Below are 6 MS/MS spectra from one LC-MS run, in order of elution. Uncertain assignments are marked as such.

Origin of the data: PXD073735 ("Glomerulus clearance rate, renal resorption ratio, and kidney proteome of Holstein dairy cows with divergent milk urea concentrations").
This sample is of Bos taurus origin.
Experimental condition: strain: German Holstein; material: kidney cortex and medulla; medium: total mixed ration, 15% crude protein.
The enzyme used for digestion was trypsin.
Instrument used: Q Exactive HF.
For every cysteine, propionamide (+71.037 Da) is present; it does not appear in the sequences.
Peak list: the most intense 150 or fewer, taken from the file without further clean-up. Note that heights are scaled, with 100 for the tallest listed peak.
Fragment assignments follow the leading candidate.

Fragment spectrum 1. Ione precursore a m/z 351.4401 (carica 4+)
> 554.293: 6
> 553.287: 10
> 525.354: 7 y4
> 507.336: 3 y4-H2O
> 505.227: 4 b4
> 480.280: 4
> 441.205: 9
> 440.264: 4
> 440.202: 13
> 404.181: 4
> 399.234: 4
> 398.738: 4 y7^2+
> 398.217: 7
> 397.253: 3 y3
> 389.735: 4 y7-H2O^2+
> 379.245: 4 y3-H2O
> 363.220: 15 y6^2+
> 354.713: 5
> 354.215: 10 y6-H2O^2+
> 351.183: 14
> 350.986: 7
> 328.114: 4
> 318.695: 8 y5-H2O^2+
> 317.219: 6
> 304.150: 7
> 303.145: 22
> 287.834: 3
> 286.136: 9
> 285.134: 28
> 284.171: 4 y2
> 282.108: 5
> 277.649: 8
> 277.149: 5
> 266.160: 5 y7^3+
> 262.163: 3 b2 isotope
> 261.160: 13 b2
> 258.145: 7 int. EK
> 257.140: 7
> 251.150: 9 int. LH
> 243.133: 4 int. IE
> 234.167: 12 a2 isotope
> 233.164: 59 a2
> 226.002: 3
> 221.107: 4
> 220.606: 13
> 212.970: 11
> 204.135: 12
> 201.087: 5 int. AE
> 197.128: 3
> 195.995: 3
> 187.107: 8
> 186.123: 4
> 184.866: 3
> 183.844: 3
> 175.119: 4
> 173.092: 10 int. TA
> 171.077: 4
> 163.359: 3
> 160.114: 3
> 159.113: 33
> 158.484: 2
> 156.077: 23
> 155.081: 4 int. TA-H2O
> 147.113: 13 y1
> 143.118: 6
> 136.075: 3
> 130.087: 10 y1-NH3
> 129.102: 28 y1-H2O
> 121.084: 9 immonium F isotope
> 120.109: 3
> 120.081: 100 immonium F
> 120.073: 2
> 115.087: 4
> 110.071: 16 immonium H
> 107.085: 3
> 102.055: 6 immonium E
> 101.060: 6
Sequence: FIEDTAAEKLHK picked at isotope +1
Match probability: 99%
Lower-ranked matches: nothing close

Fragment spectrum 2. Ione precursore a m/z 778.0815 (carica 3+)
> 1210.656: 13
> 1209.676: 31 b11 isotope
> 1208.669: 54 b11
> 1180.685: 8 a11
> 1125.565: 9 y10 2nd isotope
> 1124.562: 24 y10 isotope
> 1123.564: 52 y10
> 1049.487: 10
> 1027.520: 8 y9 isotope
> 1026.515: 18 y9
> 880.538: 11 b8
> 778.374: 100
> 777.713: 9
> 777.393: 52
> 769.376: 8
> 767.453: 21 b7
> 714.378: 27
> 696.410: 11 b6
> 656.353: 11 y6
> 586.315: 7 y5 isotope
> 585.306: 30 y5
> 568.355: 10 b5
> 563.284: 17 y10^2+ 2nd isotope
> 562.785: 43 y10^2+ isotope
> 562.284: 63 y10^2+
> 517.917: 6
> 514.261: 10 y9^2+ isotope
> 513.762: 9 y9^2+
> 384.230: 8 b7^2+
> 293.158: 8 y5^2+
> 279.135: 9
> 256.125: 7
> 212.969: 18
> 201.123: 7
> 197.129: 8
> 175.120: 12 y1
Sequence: RAQLVQALQAEPPSWAPGQQR picked at isotope +1
Match probability: 90%
Lower-ranked matches: nothing close

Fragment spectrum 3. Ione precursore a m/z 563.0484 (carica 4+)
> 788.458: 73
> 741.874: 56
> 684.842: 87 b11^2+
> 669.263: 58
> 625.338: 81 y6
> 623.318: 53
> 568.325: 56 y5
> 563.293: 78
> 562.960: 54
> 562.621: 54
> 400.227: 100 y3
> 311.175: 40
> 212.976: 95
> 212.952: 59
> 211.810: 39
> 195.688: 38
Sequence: CEDRPVVFTHLLAAGPAPQR picked at isotope +1
Match probability: 60%
Lower-ranked matches: nothing close

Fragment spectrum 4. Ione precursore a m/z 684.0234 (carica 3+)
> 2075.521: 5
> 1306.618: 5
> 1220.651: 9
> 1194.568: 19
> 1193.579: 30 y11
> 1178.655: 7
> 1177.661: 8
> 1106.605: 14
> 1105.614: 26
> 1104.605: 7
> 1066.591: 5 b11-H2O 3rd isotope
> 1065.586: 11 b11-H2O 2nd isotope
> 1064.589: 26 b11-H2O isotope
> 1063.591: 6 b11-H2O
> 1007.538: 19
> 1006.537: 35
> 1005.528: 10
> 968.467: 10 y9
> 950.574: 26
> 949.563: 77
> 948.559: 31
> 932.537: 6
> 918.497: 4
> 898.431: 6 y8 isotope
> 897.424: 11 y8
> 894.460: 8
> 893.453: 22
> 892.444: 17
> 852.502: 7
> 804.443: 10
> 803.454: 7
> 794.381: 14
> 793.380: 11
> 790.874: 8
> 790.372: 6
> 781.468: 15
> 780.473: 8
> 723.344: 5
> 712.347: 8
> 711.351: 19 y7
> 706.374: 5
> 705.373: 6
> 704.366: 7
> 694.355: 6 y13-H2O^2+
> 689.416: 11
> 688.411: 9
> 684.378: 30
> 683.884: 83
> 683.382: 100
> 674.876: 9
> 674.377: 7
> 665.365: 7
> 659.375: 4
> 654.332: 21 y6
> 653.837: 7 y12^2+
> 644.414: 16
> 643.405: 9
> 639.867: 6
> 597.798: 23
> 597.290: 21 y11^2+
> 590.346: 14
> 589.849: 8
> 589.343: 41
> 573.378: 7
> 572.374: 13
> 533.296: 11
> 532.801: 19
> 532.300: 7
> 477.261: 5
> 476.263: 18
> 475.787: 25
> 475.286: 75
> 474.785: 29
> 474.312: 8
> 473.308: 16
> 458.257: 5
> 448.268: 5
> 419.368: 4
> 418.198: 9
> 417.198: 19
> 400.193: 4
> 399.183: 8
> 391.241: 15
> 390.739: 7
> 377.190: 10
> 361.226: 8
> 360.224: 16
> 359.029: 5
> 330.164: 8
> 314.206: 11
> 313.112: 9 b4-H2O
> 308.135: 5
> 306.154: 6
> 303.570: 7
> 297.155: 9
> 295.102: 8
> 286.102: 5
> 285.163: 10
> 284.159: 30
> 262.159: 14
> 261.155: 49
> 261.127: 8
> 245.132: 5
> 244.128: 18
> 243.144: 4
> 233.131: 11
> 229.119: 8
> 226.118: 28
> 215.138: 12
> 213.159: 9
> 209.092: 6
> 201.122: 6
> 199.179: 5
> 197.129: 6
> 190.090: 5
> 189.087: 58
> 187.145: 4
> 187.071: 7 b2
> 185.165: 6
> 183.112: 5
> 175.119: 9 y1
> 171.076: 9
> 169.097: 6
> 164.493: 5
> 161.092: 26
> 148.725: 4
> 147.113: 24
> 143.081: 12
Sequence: ADGSVTLVLPQAWGPASSHR picked at isotope +1
Match probability: 90%
Lower-ranked matches: nothing close

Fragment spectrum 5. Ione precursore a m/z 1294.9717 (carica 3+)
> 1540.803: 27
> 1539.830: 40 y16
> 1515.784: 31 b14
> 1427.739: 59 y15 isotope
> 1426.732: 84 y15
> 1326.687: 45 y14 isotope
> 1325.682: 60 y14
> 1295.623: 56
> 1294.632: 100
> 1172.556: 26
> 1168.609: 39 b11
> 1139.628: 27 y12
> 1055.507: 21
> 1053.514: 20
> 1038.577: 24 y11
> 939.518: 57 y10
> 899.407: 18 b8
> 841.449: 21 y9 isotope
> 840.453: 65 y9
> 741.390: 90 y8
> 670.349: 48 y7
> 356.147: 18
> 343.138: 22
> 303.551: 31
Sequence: IGKPEECAGIVSFLCSEDASYITGETVVVAGGSLSHL picked at isotope +2
Match probability: 90%
Lower-ranked matches: nothing close

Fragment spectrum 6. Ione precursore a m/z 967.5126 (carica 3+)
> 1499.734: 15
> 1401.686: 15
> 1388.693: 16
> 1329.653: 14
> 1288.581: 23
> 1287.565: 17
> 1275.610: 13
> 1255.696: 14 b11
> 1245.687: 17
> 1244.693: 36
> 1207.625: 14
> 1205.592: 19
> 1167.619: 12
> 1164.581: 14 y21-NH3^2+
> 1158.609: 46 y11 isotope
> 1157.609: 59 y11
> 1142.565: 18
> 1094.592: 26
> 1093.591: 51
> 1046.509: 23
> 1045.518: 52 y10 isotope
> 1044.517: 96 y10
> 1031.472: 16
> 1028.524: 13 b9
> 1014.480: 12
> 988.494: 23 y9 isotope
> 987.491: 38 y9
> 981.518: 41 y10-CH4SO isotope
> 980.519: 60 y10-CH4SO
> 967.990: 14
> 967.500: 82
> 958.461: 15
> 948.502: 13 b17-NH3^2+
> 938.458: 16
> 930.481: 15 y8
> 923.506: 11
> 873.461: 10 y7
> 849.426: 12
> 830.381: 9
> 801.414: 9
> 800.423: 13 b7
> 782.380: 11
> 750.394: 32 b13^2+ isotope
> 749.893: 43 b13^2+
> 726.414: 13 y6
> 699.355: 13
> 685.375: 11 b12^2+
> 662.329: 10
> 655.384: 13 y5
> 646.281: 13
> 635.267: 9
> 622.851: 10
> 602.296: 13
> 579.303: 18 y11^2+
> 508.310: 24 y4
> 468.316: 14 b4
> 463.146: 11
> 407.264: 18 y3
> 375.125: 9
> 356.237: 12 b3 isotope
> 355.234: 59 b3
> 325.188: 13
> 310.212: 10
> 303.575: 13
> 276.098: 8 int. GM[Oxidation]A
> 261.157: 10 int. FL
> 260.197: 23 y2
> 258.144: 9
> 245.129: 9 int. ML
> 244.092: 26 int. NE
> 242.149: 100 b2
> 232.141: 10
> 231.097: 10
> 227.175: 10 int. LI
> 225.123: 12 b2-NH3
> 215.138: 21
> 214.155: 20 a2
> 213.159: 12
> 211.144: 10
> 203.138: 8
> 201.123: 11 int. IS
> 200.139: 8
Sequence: IQLISNMLDKVNEMIIGGGM[Oxidation]AFTFLK picked at isotope +1
Match probability: 99%
Lower-ranked matches: nothing close